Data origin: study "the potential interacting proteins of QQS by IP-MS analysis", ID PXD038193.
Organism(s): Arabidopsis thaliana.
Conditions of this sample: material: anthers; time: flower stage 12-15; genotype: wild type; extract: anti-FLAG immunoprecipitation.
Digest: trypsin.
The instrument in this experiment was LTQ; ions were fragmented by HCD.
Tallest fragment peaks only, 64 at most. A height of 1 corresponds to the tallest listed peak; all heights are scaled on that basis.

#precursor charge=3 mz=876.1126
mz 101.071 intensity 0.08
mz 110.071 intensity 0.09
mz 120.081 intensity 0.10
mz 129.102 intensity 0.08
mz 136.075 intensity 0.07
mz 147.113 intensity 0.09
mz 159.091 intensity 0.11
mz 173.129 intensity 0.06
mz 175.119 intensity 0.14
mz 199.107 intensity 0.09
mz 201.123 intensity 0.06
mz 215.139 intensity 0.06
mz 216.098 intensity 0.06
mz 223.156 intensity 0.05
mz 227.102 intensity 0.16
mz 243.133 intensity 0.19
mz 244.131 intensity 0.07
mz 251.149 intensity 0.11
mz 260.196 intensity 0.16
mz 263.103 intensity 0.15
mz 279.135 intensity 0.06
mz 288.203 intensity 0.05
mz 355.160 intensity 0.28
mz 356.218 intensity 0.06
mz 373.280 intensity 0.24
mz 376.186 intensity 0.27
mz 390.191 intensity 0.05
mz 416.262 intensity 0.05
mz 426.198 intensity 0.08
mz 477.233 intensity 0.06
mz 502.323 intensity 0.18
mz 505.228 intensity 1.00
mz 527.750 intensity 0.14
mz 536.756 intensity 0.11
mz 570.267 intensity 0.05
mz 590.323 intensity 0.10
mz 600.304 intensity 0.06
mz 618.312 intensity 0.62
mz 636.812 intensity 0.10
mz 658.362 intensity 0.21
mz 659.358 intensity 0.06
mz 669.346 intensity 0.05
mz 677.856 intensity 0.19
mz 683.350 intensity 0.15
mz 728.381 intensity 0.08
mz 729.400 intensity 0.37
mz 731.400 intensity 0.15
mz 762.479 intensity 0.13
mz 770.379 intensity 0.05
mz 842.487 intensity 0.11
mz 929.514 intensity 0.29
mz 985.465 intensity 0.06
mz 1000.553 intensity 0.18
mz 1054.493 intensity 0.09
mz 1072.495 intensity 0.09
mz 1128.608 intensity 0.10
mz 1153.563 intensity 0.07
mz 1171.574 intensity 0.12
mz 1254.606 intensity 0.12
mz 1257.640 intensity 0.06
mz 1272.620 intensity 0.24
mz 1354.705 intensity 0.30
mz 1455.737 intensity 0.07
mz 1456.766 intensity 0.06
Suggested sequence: HLGDFLSTNSVTPEQASLANQQLR [0.99]
Mods: none
Elemental formula: C112H180N34O39
Monoisotopic mass: 2625.3147 Da
Mass error: +0.5 ppm
Share of listed intensity explained: 58%
Bond coverage: 17 of 23
Observed mass: 2625.316 Da
Order not shown by the fragments: H1-L2, G3-F5, T8-N9, P13-E14, N20-Q21
Fragment assignments: y1 +R 175.12, y2 +L 288.20, y3 +Q 416.26, y5 +NQ 658.36, y6 +A 729.40, y7 +L 842.49, y8 +S 929.51, y9 +A 1000.55, y10 +Q 1128.61, y12 +PE 1354.71, y12^2 677.86, y13^2 +T 728.38, b2 +HL 251.15, b5 +GDF 570.27, b6 +L 683.35, b7 +S 770.38, b9 +TN 985.47, b10 +S 1072.50, b10^2 536.76, b11 +V 1171.57, b12 +T 1272.62, b12^2 636.81, y12-NH3^2 669.35, b10-H2O 1054.49, b10-H2O^2 527.75, b11-H2O 1153.56, b12-H2O 1254.61, a2 223.16, int LS-CO 173.13, int TP 199.11, int LS 201.12, int TN 216.10, int PE 227.10, int DF 263.10, int PEQ 355.16, int DFL 376.19, int PEQA 426.20, imm Q 101.07, imm H 110.07, imm F 120.08